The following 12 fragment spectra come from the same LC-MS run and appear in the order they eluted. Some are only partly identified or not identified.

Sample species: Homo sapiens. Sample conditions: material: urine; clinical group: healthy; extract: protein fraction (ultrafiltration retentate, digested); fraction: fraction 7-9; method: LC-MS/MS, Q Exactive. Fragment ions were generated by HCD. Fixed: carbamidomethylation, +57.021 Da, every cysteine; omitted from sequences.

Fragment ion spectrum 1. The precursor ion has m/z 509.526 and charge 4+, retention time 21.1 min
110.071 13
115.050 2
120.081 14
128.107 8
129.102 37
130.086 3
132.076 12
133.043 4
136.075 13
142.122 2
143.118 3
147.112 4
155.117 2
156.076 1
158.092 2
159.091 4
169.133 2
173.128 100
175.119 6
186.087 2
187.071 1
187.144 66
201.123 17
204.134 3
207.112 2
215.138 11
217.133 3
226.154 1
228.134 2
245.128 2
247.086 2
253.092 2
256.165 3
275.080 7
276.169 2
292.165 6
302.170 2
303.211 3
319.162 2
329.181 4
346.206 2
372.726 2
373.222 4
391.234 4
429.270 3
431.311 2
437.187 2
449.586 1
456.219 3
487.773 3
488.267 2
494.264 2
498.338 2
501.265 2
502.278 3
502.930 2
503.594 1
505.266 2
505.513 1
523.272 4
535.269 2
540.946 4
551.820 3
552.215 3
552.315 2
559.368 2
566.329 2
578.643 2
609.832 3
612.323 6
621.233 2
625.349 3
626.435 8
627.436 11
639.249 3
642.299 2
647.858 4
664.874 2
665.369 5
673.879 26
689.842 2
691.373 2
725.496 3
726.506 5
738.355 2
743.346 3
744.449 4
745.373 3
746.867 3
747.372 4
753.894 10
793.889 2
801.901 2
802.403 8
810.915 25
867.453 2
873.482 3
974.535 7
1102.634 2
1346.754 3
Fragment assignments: [(147.112, "y1 +K"), (303.211, "y2 +R"), (431.311, "y3 +K"), (559.368, "y4 +Q"), (744.449, "y6 +NA"), (372.726, "y6^2"), (873.482, "y7 +E"), (974.535, "y8 +T"), (487.773, "y8^2"), (1102.634, "y9 +K"), (551.820, "y9^2"), (625.349, "y10^2 +F"), (1346.754, "y11 +P"), (673.879, "y11^2"), (449.586, "y11^3"), (753.894, "y12^2 +C"), (502.930, "y12^3"), (810.915, "y13^2 +N"), (540.946, "y13^3"), (867.453, "y14^2 +I"), (578.643, "y14^3"), (612.323, "y15^3 +T"), (201.123, "b2 +TV"), (302.170, "b3 +T"), (129.102, "y1-H2O"), (130.086, "y1-NH3"), (664.874, "y11-H2O^2"), (665.369, "y11-NH3^2"), (745.373, "y12-NH3^2"), (801.901, "y13-H2O^2"), (802.403, "y13-NH3^2"), (793.889, "b14-H2O^2"), (173.128, "a2"), (505.266, "parent-NH3^4"), (158.092, "int(NA-CO)"), (186.087, "int(NA)"), (187.144, "int(TI-CO)"), (215.138, "int(TI)"), (217.133, "int(PF-CO)"), (228.134, "int(IN)"), (245.128, "int(PF)"), (247.086, "int(NC-CO)"), (275.080, "int(NC)"), (276.169, "int(FK)"), (329.181, "int(TIN)"), (373.222, "int(PFK)"), (120.081, "imm F"), (133.043, "imm C(cam)"), (505.513, "parent-NH3^4 isotope")]
Potential peptides:
1. TVTINCPFKTENAQKRK - firm
Monoisotopic mass: 2034.0680 Da

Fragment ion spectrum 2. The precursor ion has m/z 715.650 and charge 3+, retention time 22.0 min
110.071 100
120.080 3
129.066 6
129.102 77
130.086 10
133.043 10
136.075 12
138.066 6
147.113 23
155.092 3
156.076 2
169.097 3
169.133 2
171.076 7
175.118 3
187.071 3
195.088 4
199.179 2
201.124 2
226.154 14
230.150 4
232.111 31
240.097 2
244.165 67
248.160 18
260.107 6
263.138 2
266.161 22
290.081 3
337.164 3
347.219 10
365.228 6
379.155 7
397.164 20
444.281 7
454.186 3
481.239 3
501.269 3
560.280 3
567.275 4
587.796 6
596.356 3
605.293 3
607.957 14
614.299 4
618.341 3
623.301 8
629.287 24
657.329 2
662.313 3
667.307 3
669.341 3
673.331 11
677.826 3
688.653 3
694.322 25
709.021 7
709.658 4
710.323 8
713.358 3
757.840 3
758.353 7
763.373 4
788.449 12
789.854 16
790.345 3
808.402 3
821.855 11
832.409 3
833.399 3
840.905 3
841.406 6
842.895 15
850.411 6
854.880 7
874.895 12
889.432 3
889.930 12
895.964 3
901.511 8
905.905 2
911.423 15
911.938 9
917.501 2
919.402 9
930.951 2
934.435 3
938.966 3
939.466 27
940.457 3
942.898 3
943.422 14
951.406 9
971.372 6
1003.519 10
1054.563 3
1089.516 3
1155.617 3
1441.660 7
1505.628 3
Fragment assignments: [(147.113, "y1 +K"), (244.165, "y2 +P"), (501.269, "y5 +AGE"), (758.353, "y7 +EQ"), (587.796, "y10^2 +LM[Oxidation]R"), (789.854, "y13^2 +CED"), (874.895, "y15^2 +GI"), (943.422, "y16^2 +H"), (629.287, "y16^3"), (662.313, "y17^3 +V"), (260.107, "b2 +CV"), (397.164, "b3 +H"), (454.186, "b4 +G"), (567.275, "b5 +I"), (971.372, "b8 +CED"), (951.406, "b16^2"), (129.102, "y1-H2O"), (130.086, "y1-NH3"), (226.154, "y2-H2O"), (842.895, "y15-CH4SO^2"), (934.435, "y16-H2O^2"), (379.155, "b3-H2O"), (942.898, "b16-NH3^2"), (133.043, "a1"), (232.111, "a2"), (694.322, "parent-CH4SO^3"), (709.658, "parent-H2O^3"), (110.071, "imm H")]
Potential peptides:
1. CVHGICEDLM[Oxidation]REQAGEPK - good
Monoisotopic mass: 2143.9449 Da

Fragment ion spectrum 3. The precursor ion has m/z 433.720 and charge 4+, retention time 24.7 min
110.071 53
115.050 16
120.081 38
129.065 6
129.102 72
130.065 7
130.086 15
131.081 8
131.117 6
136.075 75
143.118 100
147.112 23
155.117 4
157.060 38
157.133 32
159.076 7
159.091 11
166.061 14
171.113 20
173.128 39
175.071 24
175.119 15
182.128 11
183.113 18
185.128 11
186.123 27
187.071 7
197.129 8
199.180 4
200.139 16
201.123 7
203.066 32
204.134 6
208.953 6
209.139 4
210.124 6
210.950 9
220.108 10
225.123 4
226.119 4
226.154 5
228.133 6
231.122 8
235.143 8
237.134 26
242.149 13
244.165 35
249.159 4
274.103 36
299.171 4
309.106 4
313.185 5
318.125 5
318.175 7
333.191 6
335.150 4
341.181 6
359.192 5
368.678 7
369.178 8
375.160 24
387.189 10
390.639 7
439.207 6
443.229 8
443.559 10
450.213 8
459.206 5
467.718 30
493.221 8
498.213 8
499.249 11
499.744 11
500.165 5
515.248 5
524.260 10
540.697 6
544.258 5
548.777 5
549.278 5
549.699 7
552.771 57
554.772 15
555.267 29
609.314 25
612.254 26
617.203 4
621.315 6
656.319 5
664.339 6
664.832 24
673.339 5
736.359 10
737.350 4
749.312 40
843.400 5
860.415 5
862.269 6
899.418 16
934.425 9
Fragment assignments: [(175.119, "y1 +R"), (335.150, "y2 +C"), (498.213, "y3 +Y"), (612.254, "y4 +N"), (749.312, "y5 +H"), (375.160, "y5^2"), (439.207, "y6^2 +K"), (934.425, "y7 +G"), (467.718, "y7^2"), (524.260, "y8^2 +L"), (552.771, "y9^2 +G"), (609.314, "y10^2 +L"), (673.339, "y11^2 +Q"), (203.066, "b2 +SD"), (274.103, "b3 +A"), (387.189, "b4 +L"), (515.248, "b5 +Q"), (318.125, "y2-NH3"), (459.206, "y7-NH3^2"), (544.258, "y9-NH3^2"), (664.832, "y11-NH3^2"), (369.178, "b4-H2O"), (175.071, "a2"), (359.192, "a4"), (228.133, "int(GLG)"), (299.171, "int(QLG)"), (313.185, "int(ALQ)"), (110.071, "imm H"), (136.075, "imm Y")]
Potential peptides:
1. SDALQLGLGKHNYCR - firm
Monoisotopic mass: 1730.8522 Da

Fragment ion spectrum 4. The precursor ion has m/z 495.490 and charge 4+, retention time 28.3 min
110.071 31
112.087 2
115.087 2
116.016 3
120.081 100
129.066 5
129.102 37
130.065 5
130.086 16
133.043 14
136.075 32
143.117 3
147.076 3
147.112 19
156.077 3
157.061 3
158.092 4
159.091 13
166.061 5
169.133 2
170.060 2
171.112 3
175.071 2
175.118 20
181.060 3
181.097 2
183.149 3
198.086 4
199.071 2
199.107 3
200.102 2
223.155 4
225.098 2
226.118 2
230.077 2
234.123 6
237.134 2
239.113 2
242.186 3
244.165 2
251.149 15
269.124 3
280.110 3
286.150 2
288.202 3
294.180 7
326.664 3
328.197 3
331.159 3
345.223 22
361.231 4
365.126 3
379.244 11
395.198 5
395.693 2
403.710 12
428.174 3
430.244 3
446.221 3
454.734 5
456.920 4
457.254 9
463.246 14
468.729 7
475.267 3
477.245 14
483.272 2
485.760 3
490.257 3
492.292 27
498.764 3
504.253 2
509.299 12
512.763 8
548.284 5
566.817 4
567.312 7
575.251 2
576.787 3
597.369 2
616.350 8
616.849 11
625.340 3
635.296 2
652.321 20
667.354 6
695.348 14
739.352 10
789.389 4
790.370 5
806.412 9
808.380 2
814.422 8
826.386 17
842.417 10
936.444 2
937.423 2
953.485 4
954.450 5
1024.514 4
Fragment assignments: [(175.118, "y1 +R"), (288.202, "y2 +L"), (345.223, "y3 +G"), (492.292, "y4 +F"), (652.321, "y5 +C"), (326.664, "y5^2"), (739.352, "y6 +S"), (826.386, "y7 +S"), (954.450, "y8 +Q"), (242.186, "b2 +KL"), (379.244, "b3 +H"), (806.412, "b7"), (403.710, "b7^2"), (953.485, "b8 +F"), (477.245, "b8^2"), (1024.514, "b9 +A"), (512.763, "b9^2"), (576.787, "b10^2 +Q"), (158.092, "y1-NH3"), (328.197, "y3-NH3"), (475.267, "y4-NH3"), (635.296, "y5-NH3"), (808.380, "y7-H2O"), (937.423, "y8-NH3"), (361.231, "b3-H2O"), (789.389, "b7-NH3"), (395.198, "b7-NH3^2"), (468.729, "b8-NH3^2"), (504.253, "b9-NH3^2"), (143.117, "int(GL-CO)"), (147.076, "int(SS-CO)"), (157.061, "int(SS-H2O)"), (171.112, "int(GL)"), (175.071, "int(SS)"), (181.097, "int(PT-H2O)"), (199.107, "int(PT)"), (200.102, "int(AQ)"), (223.155, "int(LH-CO)"), (230.077, "int(DN)"), (251.149, "int(LH)"), (365.126, "int(CFG)"), (428.174, "int(PTDN)"), (110.071, "imm H"), (112.087, "imm R-NH3"), (120.081, "imm F"), (133.043, "imm C(cam)")]
Potential peptides:
1. KLHPTDNFAQSSCFGLR as its M+1 isotope - tentative
2. KLHPTDNFAQ[Deamidated]SSCFGLR - tentative

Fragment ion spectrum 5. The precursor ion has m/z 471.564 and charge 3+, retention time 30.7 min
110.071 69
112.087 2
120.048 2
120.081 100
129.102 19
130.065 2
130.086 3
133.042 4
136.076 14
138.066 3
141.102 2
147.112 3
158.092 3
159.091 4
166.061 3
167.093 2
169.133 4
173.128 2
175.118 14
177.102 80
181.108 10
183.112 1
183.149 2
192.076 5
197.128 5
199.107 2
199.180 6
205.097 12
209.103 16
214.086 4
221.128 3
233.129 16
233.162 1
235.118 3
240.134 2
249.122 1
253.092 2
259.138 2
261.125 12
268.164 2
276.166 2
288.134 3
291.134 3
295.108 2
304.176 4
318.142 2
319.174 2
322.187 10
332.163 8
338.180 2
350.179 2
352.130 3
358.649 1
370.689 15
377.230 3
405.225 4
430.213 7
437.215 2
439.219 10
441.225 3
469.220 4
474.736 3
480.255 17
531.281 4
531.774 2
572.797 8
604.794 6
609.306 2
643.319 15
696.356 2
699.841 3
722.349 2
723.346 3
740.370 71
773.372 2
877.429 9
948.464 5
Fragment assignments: [(175.118, "y1 +R"), (276.166, "y2 +T"), (480.255, "y4 +GF"), (643.319, "y5 +Y"), (740.370, "y6 +P"), (370.689, "y6^2"), (877.429, "y7 +H"), (439.219, "y7^2"), (948.464, "y8 +A"), (474.736, "y8^2"), (531.281, "y9^2 +L"), (604.794, "y10^2 +M[Oxidation]"), (205.097, "b2 +GF"), (352.130, "b3 +M[Oxidation]"), (158.092, "y1-NH3"), (259.138, "y2-NH3"), (405.225, "y3-H2O"), (723.346, "y6-NH3"), (430.213, "y7-H2O^2"), (572.797, "y10-CH4SO^2"), (288.134, "b3-CH4SO"), (177.102, "a2"), (181.108, "int(AH-CO)"), (209.103, "int(AH)"), (221.128, "int(FT-CO)"), (233.129, "int(M[Oxidation]L-CO)"), (235.118, "int(HP)"), (249.122, "int(FT)"), (261.125, "int(M[Oxidation]L)"), (295.108, "int(FM[Oxidation])"), (318.142, "int(PYG)"), (322.187, "int(LAH)"), (332.163, "int(M[Oxidation]LA)"), (469.220, "int(M[Oxidation]LAH)"), (110.071, "imm H"), (112.087, "imm R-NH3"), (120.081, "imm F"), (136.076, "imm Y")]
Potential peptides:
1. GFM[Oxidation]LAHPYGFTR - firm
Monoisotopic mass: 1411.6707 Da

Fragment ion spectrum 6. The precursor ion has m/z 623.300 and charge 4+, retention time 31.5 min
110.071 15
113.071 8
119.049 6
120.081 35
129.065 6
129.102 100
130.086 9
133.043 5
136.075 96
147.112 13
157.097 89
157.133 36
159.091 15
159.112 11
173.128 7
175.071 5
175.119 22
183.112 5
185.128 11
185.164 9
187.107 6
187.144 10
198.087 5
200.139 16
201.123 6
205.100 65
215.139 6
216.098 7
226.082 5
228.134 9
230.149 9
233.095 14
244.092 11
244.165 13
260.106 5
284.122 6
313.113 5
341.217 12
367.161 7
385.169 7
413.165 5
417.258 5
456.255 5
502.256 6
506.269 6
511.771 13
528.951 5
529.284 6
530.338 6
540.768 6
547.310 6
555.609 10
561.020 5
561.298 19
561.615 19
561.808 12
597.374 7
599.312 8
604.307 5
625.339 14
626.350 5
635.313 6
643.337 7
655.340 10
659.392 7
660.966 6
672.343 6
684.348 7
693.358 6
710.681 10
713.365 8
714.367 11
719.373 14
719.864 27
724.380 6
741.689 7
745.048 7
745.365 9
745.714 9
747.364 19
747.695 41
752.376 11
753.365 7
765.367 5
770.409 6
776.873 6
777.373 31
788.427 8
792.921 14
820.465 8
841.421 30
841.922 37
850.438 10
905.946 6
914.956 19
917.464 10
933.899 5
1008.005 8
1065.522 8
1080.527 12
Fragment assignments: [(175.119, "y1 +R"), (417.258, "y3 +NK"), (530.338, "y4 +I"), (659.392, "y5 +E"), (788.427, "y6 +E"), (917.464, "y7 +E"), (1080.527, "y8 +Y"), (540.768, "y8^2"), (655.340, "y10^2 +TK"), (792.921, "y12^2 +FK"), (528.951, "y12^3"), (850.438, "y13^2 +D"), (914.956, "y14^2 +E"), (643.337, "y15^3 +V"), (1008.005, "y16^2 +S"), (672.343, "y16^3"), (1065.522, "y17^2 +D"), (710.681, "y17^3"), (753.365, "y18^3 +Q"), (233.095, "b2 +TM"), (770.409, "y6-H2O"), (841.421, "y13-H2O^2"), (841.922, "y13-NH3^2"), (905.946, "y14-H2O^2"), (205.100, "a2"), (120.081, "imm F"), (136.075, "imm Y"), (529.284, "y12^3 isotope")]
Potential peptides:
1. TMQDSVEDFKTKYEEEINKR - firm
Monoisotopic mass: 2489.1744 Da

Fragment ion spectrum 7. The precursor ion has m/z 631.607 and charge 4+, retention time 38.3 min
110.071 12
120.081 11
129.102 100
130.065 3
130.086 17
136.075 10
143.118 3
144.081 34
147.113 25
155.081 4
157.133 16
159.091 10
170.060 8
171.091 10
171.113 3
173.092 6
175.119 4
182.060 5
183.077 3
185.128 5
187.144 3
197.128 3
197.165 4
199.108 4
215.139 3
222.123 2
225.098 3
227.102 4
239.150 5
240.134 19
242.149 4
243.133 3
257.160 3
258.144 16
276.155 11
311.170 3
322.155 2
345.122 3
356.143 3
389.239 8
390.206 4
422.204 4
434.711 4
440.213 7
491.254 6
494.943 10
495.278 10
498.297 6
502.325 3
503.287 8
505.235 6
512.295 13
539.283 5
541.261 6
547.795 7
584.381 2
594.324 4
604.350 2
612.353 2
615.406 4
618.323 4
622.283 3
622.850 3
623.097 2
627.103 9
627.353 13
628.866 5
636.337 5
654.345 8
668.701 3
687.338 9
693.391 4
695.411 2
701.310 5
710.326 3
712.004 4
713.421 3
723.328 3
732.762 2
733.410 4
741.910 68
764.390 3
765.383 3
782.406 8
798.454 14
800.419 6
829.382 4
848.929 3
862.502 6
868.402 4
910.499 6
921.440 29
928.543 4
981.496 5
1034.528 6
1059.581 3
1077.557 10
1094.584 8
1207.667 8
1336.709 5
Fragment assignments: [(147.113, "y1 +K"), (276.155, "y2 +E"), (389.239, "y3 +L"), (502.325, "y4 +L"), (615.406, "y5 +I"), (628.866, "y10^2"), (693.391, "y11^2 +E"), (741.910, "y12^2 +P"), (494.943, "y12^3"), (798.454, "y13^2 +L"), (862.502, "y14^2 +K"), (800.419, "b7"), (129.102, "y1-H2O"), (130.086, "y1-NH3"), (258.144, "y2-H2O"), (183.077, "b2-H2O"), (311.170, "b3-H2O"), (440.213, "b4-H2O"), (541.261, "b5-H2O"), (654.345, "b6-H2O"), (782.406, "b7-H2O"), (910.499, "b8-H2O"), (512.295, "b9-H2O^2"), (1059.581, "b18-NH3^2"), (173.092, "a2"), (627.103, "parent-H2O^4"), (627.353, "parent-NH3^4"), (356.143, "int(PEE)"), (495.278, "y12^3 isotope")]
Potential peptides:
1. EAKETLQKLPEEIQRDILLEK - firm
Monoisotopic mass: 2522.3956 Da

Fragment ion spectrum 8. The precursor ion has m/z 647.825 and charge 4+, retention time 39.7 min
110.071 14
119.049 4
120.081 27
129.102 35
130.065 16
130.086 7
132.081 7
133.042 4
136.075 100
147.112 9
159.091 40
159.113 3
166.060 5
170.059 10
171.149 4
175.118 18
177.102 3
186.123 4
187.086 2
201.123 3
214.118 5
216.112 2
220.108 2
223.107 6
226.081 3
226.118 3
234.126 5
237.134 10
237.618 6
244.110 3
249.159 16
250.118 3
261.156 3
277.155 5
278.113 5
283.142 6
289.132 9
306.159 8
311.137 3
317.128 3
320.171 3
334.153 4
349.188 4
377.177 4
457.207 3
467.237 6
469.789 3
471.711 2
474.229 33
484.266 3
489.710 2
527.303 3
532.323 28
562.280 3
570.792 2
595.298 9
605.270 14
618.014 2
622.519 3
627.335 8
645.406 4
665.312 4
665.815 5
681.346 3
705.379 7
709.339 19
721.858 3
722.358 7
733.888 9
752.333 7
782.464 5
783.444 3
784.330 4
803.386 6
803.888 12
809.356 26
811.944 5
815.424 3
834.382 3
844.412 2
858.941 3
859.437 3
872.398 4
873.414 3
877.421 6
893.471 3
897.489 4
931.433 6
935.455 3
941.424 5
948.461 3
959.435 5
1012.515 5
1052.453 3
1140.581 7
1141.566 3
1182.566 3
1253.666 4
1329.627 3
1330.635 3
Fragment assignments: [(175.118, "y1 +R"), (532.323, "y4 +PFL"), (645.406, "y5 +I"), (782.464, "y6 +H"), (897.489, "y7 +D"), (1012.515, "y8 +D"), (1140.581, "y9 +Q"), (570.792, "y9^2"), (1253.666, "y10 +I"), (627.335, "y10^2"), (705.379, "y12^2 +GV"), (733.888, "y13^2 +G"), (815.424, "y14^2 +Y"), (858.941, "y15^2 +S"), (320.171, "b2 +RY"), (467.237, "b3 +F"), (234.126, "b3^2"), (595.298, "b4 +Q"), (709.339, "b5 +N"), (872.398, "b6 +Y"), (959.435, "b7 +S"), (562.280, "y9-NH3^2"), (941.424, "b7-H2O"), (471.711, "b7-NH3^2"), (681.346, "a5"), (844.412, "a6"), (931.433, "a7"), (214.118, "int(GGV)"), (278.113, "int(YGG)"), (110.071, "imm H"), (120.081, "imm F"), (136.075, "imm Y"), (859.437, "y15^2 isotope")]
Potential peptides:
1. RYFQNYSYGGVIQDDHIPFLR - firm
Monoisotopic mass: 2587.2608 Da

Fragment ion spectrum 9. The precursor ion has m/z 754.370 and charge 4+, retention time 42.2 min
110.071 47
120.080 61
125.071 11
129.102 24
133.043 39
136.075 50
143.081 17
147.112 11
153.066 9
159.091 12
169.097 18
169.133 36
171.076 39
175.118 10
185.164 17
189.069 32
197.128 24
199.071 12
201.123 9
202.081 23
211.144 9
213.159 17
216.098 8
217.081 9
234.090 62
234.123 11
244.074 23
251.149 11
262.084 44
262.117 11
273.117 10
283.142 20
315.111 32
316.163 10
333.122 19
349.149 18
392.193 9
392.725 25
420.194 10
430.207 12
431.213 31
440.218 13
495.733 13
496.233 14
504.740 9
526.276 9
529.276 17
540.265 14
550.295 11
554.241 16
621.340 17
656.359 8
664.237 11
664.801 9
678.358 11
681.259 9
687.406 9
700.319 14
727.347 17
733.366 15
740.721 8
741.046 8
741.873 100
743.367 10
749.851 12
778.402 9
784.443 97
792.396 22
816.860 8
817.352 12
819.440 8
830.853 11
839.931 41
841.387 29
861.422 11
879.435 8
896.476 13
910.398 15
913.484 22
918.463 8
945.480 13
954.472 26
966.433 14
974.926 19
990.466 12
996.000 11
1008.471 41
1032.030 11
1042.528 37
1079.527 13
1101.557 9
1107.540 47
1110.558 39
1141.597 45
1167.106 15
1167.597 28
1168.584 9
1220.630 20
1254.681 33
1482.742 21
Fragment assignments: [(147.112, "y1 +K"), (784.443, "y6"), (392.725, "y6^2"), (913.484, "y7 +E"), (1042.528, "y8 +E"), (1141.597, "y9 +V"), (1254.681, "y10 +I"), (819.440, "y13^2 +FHV"), (945.480, "y15^2 +HD"), (996.000, "y16^2 +T"), (1110.558, "y19^2 +GTA"), (1167.106, "y20^2 +L"), (778.402, "y20^3"), (262.084, "b2 +CT"), (333.122, "b3 +A"), (681.259, "b6 +SNF"), (830.853, "b15^2"), (554.241, "b15^3"), (129.102, "y1-H2O"), (1101.557, "y19-H2O^2"), (244.074, "b2-H2O"), (315.111, "b3-H2O"), (664.237, "b6-NH3"), (133.043, "a1"), (234.090, "a2"), (749.851, "parent-NH3^4"), (273.117, "int(ASN)"), (349.149, "int(SNF)"), (110.071, "imm H"), (120.080, "imm F"), (159.091, "imm W")]
Potential peptides:
1. CTASNFLGTATHDFHVIVEEPPRWTK as its M+1 isotope - good
Monoisotopic mass: 3012.4552 Da

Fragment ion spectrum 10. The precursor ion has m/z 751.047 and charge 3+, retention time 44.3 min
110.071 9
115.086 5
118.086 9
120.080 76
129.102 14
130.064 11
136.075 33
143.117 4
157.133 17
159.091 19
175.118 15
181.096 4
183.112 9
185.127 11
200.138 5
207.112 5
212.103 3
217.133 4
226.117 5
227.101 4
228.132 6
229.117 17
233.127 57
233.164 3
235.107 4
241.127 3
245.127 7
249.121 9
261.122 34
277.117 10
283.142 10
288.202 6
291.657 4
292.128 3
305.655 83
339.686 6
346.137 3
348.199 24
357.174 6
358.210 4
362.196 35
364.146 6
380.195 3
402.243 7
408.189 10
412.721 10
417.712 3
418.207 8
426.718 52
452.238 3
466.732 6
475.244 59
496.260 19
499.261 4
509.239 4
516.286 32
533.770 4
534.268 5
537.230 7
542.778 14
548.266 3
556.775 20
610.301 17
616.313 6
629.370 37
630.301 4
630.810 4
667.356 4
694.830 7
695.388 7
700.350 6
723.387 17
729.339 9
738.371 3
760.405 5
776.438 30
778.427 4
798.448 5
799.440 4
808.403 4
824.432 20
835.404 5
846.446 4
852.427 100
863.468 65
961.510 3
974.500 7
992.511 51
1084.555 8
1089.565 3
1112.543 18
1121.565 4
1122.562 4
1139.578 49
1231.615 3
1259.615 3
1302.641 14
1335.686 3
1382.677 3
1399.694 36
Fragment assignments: [(175.118, "y1 +R"), (288.202, "y2 +L"), (402.243, "y3 +N"), (516.286, "y4 +N"), (629.370, "y5 +I"), (776.438, "y6 +F"), (863.468, "y7 +S"), (992.511, "y8 +E"), (1139.578, "y9 +F"), (1302.641, "y10 +Y"), (1399.694, "y11 +P"), (700.350, "y11^2"), (496.260, "b4"), (610.301, "b5 +N"), (305.655, "b5^2"), (723.387, "b6 +L"), (362.196, "b6^2"), (852.427, "b7 +E"), (426.718, "b7^2"), (475.244, "b8^2 +P"), (1112.543, "b9 +Y"), (556.775, "b9^2"), (1259.615, "b10 +F"), (694.830, "b11^2 +E"), (499.261, "y4-NH3"), (846.446, "y7-NH3"), (974.500, "y8-H2O"), (1121.565, "y9-H2O"), (1122.562, "y9-NH3"), (1382.677, "y11-NH3"), (241.127, "b2-NH3"), (835.404, "b7-NH3"), (417.712, "b7-H2O^2"), (418.207, "b7-NH3^2"), (466.732, "b8-NH3^2"), (548.266, "b9-NH3^2"), (729.339, "b12-H2O^2"), (695.388, "a6"), (824.432, "a7"), (1084.555, "a9"), (1231.615, "a10"), (200.138, "int(NL-CO)"), (207.112, "int(SF-CO)"), (227.101, "int(EP)"), (228.132, "int(NL)"), (233.127, "int(PY-CO)"), (235.107, "int(SF)"), (249.121, "int(FE-CO)"), (261.122, "int(PY)"), (277.117, "int(FE)"), (346.137, "int(FES-H2O)"), (357.174, "int(NLE)"), (364.146, "int(FES)"), (408.189, "int(PYF)"), (537.230, "int(EPYF)"), (110.071, "imm H"), (120.080, "imm F"), (136.075, "imm Y")]
Potential peptides:
1. TRTHNLEPYFESFINNLR - firm
Monoisotopic mass: 2250.1182 Da

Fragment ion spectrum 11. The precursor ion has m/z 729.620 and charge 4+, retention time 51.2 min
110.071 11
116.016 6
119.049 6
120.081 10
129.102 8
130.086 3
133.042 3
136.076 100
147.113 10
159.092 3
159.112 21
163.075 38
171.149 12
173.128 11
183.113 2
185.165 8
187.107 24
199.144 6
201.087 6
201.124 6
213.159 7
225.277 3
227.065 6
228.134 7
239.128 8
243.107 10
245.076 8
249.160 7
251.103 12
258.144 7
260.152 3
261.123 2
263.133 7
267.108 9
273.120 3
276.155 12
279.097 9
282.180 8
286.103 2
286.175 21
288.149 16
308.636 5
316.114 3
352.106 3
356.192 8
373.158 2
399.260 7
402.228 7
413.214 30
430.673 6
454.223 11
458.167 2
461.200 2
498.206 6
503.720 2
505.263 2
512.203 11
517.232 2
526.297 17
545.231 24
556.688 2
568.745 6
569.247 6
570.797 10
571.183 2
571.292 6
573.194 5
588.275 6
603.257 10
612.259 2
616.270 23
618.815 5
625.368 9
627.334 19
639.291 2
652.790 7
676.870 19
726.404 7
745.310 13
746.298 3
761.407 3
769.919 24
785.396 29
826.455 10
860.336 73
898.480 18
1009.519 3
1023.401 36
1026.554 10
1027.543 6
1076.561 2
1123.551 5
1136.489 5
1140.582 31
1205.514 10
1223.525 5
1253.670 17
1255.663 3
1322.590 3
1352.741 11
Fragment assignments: [(147.113, "y1 +K"), (276.155, "y2 +E"), (413.214, "y3 +H"), (526.297, "y4 +L"), (625.368, "y5 +V"), (785.396, "y6 +C"), (898.480, "y7 +L"), (1140.582, "y9 +NQ"), (570.797, "y9^2"), (1253.670, "y10 +L"), (627.334, "y10^2"), (1352.741, "y11 +V"), (676.870, "y11^2"), (726.404, "y12^2 +V"), (769.919, "y13^2 +S"), (826.455, "y14^2 +L"), (129.102, "y1-H2O"), (130.086, "y1-NH3"), (258.144, "y2-H2O"), (1009.519, "y8-NH3"), (505.263, "y8-NH3^2"), (1123.551, "y9-NH3"), (761.407, "y13-NH3^2"), (286.175, "int(SVV)"), (316.114, "int(AED)"), (356.192, "int(LNQ)"), (399.260, "int(LSVV)"), (458.167, "int(PCAE)"), (545.231, "int(RMPC)"), (573.194, "int(PCAED)"), (110.071, "imm H"), (133.042, "imm C(cam)"), (136.076, "imm Y")]
Potential peptides:
1. [Acetyl]-AKRMPCAEDYLSVVLNQLCVLHEK - good
2. AK[Acetyl]RMPCAEDYLSVVLNQLCVLHEK - speculative
The peaks do not settle the modification site.
Monoisotopic mass: 2914.4503 Da

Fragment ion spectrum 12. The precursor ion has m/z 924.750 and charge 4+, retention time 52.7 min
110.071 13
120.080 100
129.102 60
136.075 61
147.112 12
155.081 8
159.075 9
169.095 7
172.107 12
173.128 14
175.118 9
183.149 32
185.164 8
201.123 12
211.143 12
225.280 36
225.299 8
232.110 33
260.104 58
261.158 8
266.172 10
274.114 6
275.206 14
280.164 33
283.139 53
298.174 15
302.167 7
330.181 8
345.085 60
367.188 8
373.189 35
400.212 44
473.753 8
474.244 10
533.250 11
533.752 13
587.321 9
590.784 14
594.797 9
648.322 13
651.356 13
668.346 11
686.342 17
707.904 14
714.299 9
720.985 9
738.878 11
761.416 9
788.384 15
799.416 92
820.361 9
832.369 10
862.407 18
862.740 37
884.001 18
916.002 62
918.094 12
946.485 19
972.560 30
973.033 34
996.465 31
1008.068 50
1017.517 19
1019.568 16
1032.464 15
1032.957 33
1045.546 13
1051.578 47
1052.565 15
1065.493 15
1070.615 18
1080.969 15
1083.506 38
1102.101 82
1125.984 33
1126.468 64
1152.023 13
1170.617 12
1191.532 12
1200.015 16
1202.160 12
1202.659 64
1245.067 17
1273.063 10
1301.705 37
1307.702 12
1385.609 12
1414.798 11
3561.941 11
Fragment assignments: [(147.112, "y1 +K"), (275.206, "y2 +K"), (1045.546, "y9"), (587.321, "y10^2 +K"), (1301.705, "y12 +GA"), (651.356, "y12^2"), (1414.798, "y13 +L"), (707.904, "y13^2"), (916.002, "y17^2"), (1008.068, "y19^2 +AL"), (1051.578, "y20^2 +S"), (1102.101, "y21^2 +T"), (1202.160, "y23^2 +SI"), (686.342, "b6"), (996.465, "b8 +FY"), (1083.506, "b9 +S"), (590.784, "b10^2 +P"), (129.102, "y1-H2O"), (884.001, "y17-CH4SO^2"), (1065.493, "b9-H2O"), (533.250, "b9-H2O^2"), (738.878, "b13-NH3^2"), (280.164, "int(SPI-H2O)"), (298.174, "int(SPI)"), (302.167, "int(SIT)"), (120.080, "imm F"), (136.075, "imm Y"), (533.752, "b9-H2O^2 isotope")]
Potential peptides:
1. SKENNIFYSPISITSALGM[Oxidation]VLLGAKDNTAQQIKK - good
Monoisotopic mass: 3694.9604 Da